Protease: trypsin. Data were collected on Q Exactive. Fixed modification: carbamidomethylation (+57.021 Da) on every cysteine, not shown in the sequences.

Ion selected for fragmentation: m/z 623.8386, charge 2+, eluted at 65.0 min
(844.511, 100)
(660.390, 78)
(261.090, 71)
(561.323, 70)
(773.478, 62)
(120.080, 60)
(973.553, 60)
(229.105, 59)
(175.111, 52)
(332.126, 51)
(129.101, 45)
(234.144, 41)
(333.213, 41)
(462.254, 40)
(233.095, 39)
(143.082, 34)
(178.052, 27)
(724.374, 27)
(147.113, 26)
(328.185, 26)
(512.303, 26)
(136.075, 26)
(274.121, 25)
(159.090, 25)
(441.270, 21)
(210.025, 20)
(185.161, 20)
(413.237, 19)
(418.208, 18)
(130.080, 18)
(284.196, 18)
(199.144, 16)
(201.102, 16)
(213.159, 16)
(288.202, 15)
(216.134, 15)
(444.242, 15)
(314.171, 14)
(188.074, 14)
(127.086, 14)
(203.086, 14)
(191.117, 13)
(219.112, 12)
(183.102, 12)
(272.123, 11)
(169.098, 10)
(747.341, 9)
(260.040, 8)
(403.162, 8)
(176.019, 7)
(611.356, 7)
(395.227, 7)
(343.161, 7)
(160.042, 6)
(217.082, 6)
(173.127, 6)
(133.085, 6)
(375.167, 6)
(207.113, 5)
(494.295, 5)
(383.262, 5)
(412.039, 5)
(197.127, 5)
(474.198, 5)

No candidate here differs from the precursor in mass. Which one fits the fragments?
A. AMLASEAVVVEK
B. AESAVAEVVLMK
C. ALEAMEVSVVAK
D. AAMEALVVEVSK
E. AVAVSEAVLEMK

Answer: D
Matching the b and y ions to the spectrum gives 2 for A, 2 for B, 2 for C, 13 for D and 1 for E.

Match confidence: confident
Matched peaks:
ion	m/z
y1-H2O	129.101
b2	143.082
y1	147.113
y2-H2O	216.134
y2	234.144
b3	274.121
ALV internal	284.196
EAL internal	314.171
VVE internal	328.185
AME internal	332.126
y3	333.213
a4	375.167
ALVV internal	383.262
b4	403.162
EALV internal	413.237
LVVE internal	441.270
y4-H2O	444.242
y4	462.254
b5	474.198
y5	561.323
y6	660.390
y7	773.478
y8	844.511
y9	973.553